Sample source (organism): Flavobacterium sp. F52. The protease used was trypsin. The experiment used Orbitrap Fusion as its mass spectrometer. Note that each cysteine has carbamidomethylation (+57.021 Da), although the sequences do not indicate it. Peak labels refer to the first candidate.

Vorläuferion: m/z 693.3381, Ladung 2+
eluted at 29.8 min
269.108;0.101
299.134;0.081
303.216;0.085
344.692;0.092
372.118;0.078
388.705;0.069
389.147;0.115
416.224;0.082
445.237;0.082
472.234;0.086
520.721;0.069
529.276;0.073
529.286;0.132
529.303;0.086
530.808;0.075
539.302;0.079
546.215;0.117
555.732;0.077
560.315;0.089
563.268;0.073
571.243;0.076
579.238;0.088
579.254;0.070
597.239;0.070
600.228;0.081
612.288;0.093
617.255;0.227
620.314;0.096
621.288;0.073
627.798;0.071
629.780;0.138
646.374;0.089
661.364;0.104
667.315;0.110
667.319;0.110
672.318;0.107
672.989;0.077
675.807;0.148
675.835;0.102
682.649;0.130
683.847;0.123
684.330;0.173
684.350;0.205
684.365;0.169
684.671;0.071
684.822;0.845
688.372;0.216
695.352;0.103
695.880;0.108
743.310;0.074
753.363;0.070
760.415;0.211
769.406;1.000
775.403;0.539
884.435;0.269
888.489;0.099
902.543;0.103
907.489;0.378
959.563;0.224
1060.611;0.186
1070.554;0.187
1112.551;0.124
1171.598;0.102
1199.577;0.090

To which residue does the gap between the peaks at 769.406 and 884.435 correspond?
The distance between the peaks is 115.029, which fits the residue mass of aspartate (D), 115.027.

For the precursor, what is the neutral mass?
Subtract 1.00728 from the m/z and multiply the result by 2: 1384.662 Da.

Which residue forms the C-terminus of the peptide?
Arginine, R.

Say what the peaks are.
389.147 = b(3), 617.255 = b(5), 684.330 = p-H2O++, 684.822 = p-NH3++, 769.406 = y(6), 884.435 = y(7), 1112.551 = y(9), 1199.577 = y(10)

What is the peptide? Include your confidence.
WSDLDPNFHVR
Estimated confidence: 90%
Also possible: none

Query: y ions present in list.
y6, y7, y9 and y10.